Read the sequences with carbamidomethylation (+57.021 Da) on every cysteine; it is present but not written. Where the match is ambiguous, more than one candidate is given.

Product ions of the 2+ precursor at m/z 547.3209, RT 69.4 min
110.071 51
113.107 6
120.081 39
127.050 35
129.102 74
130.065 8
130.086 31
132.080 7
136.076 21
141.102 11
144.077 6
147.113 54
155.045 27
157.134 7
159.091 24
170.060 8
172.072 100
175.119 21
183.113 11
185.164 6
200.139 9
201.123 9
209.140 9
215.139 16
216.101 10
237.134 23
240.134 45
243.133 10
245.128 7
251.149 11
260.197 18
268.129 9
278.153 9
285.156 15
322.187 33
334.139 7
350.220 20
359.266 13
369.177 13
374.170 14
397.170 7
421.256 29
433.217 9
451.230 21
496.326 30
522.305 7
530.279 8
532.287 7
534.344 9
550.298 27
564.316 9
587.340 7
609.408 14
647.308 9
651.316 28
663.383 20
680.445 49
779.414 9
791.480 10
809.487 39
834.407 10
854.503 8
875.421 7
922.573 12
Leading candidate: GNLEAIHVIK 99%
Explained intensity: 54%; Bond coverage: 8 of 9; From protein: T-complex protein 1 subunit beta (Cct2, P80314); Location: 194-203; Taxon: Mus musculus; Neutral mass: 1092.627 Da; Specificity: one end was not made by the enzyme; Residues whose order the peaks leave open: G1-N2
Assignments:
110.071 51 imm. H
113.107 6 ?
120.081 39 ?
127.050 35 ?
129.102 74 y1-H2O
130.065 8 ?
130.086 31 y1-NH3
132.080 7 ?
136.076 21 ?
141.102 11 ?
144.077 6 a2
147.113 54 y1
155.045 27 b2-NH3
157.134 7 ?
159.091 24 ?
170.060 8 ?
172.072 100 b2
175.119 21 ?
183.113 11 ?
185.164 6 ?
200.139 9 ?
201.123 9 ?
209.140 9 ?
215.139 16 ?
216.101 10 ?
237.134 23 ?
240.134 45 ?
243.133 10 ?
245.128 7 ?
251.149 11 ?
260.197 18 y2
268.129 9 b3-NH3
278.153 9 ?
285.156 15 b3
322.187 33 AIH internal
334.139 7 ?
350.220 20 IHV internal
359.266 13 y3
369.177 13 ?
374.170 14 ?
397.170 7 b4-NH3
421.256 29 AIHV internal
433.217 9 ?
451.230 21 EAIH internal
496.326 30 y4
522.305 7 ?
530.279 8 ?
532.287 7 ?
534.344 9 ?
550.298 27 ?
564.316 9 ?
587.340 7 ?
609.408 14 y5
647.308 9 ?
651.316 28 ?
663.383 20 ?
680.445 49 y6
779.414 9 ?
791.480 10 y7-H2O
809.487 39 y7
834.407 10 ?
854.503 8 ?
875.421 7 ?
922.573 12 y8

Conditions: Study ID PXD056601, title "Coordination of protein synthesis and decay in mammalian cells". Sampled organism(s): Mus musculus. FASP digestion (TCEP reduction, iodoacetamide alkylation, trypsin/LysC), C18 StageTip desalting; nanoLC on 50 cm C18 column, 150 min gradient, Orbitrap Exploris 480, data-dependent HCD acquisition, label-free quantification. Protease: trypsin. Spectra from Orbitrap Exploris 480, fragmentation method HCD.